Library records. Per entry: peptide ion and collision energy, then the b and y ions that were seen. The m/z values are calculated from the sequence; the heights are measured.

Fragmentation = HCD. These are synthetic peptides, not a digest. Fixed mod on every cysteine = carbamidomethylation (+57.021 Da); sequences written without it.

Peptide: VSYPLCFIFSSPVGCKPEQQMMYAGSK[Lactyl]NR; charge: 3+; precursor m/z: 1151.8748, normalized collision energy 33
175.119/116 y1+,187.108/94 b2+,289.162/43 y2+,350.171/16 b3+,447.224/62 b4+
489.278/46 y3+,560.308/21 b5+,576.310/54 y4+,633.331/313 y5+,704.369/353 y6+
806.366/77 y13++,867.432/361 y7+,870.414/134 y14++,970.476/22 b17++,978.940/68 y16++
998.472/349 y8+,1129.513/310 y9+,1257.571/210 y10+,1385.630/155 y11+,1514.673/53 y12+
1611.725/999 y13+,1739.820/92 y14+,1956.872/38 y16+

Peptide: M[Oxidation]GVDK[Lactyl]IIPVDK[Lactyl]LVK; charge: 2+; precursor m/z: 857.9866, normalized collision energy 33
147.113/95 y1+,205.064/187 b2+,246.181/39 y2+,304.133/295 b3+,359.265/35 y3+
419.159/141 b4+,559.381/123 y4+,619.276/117 b5+,674.408/87 y5+,732.360/100 b6+
773.477/33 y6+,845.444/62 b7+,870.529/999 y7+,983.614/518 y8+,1096.698/273 y9+
1296.814/83 y10+,1411.841/149 y11+

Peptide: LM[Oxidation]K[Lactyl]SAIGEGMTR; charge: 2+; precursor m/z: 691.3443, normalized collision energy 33
175.119/966 y1+,276.167/308 y2+,464.229/174 y4+,650.293/259 y6+,763.377/215 y7+
921.446/375 y9+,1121.562/999 y10+

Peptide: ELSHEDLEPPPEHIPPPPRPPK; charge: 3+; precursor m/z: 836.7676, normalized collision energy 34
147.113/52 y1+,171.113/15 y3++,243.134/20 b2+,249.163/23 y4++,341.218/17 y3+
346.216/44 y6++,394.742/88 y7++,443.269/188 y8++,467.225/24 b4+,525.741/31 b9++
596.267/36 b5+,691.425/115 y6+,711.294/68 b6+,755.844/116 b13++,778.441/75 y14++
788.478/90 y7+,812.386/22 b14++,824.378/62 b7+,885.531/999 y8+,953.421/350 b8+
998.615/53 y9+,1050.474/39 b9+,1147.527/18 b10+,1361.769/20 y12+,1373.622/82 b12+
1510.681/29 b13+

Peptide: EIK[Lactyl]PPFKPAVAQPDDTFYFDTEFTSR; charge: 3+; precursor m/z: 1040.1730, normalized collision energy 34
175.119/638 y1+,262.151/167 y2+,363.199/101 y3+,510.267/330 y4+,707.320/106 y11++
740.357/798 y6+,855.384/572 y7+,912.519/406 b7+,1002.453/869 y8+,1009.572/187 b8+
1080.609/195 b9+,1165.516/999 y9+,1179.677/175 b10+,1250.714/142 b11+,1312.584/473 y10+
1378.773/242 b12+,1413.632/251 y11+,1528.659/234 y12+,1740.739/490 y14+

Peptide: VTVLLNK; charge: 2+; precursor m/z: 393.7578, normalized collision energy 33
147.113/371 y1+,201.123/31 b2+,261.156/999 y2+,300.192/804 b3+,374.240/582 y3+
413.276/289 b4+,487.324/471 y4+,526.360/25 b5+,687.440/443 y6+

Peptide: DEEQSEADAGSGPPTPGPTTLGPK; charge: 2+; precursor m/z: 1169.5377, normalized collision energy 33
244.166/108 y2+,245.077/152 b2+,301.187/153 y3+,374.119/102 b3+,867.493/999 y9+
1065.594/116 y11+,1162.647/473 y12+,1219.668/291 y13+,1306.700/99 y14+,1363.722/188 y15+
1434.759/103 y16+

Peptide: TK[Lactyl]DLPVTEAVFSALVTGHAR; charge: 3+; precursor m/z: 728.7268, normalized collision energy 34
175.119/83 y1+,209.103/5 b3++,246.156/49 y2+,271.146/14 y5++,302.171/230 b2+
314.171/27 b5++,320.680/20 y6++,363.705/19 b6++,377.222/22 y7++,383.215/41 y3+
412.741/13 y8++,414.229/70 b7++,417.198/636 b3+,440.236/184 y4+,456.257/23 y9++
478.750/122 b8++,514.269/216 b9++,529.791/35 y10++,530.282/202 b4+,541.284/406 y5+
563.803/82 b10++,579.325/37 y11++,614.844/8 y12++,627.335/55 b5+,637.337/22 b11++
640.353/446 y6+,680.853/5 b12++,726.403/180 b6+,729.889/24 y14++,753.437/384 y7+
779.423/6 y15++,824.474/358 y8+,827.451/60 b7+,827.949/121 y16++,911.506/739 y9+
942.005/6 y18++,956.494/73 b8+,1027.531/164 b9+,1058.574/999 y10+,1126.599/42 b10+
1157.643/279 y11+,1228.680/202 y12+,1357.722/111 y13+,1458.770/145 y14+,1557.838/25 y15+
1654.891/13 y16+

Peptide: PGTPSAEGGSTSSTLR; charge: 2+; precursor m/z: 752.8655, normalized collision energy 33
155.081/353 b2+,175.119/112 y1+,256.129/452 b3+,288.203/29 y2+,353.182/15 b4+
389.251/25 y3+,440.214/30 b5+,476.283/37 y4+,511.251/28 b6+,533.262/9 y11++
563.315/60 y5+,625.305/723 y13++,640.294/41 b7+,664.362/87 y6+,675.828/78 y14++
751.394/109 y7+,808.416/179 y8+,865.437/866 y9+,994.480/552 y10+,1065.517/435 y11+
1152.549/507 y12+,1249.602/999 y13+,1350.650/41 y14+,1407.671/129 y15+

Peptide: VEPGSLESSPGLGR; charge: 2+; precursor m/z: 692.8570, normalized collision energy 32
175.119/205 y1+,229.118/225 b2+,232.140/17 y2+,326.171/25 b3+,337.185/133 y7++
401.706/6 y8++,402.246/22 y4+,470.225/63 b5+,499.299/219 y5+,578.801/999 y12++
586.331/52 y6+,673.363/301 y7+,802.405/265 y8+,915.489/58 y9+,1002.521/67 y10+
1059.543/123 y11+,1153.573/19 b12+,1156.596/113 y12+,1210.595/12 b13+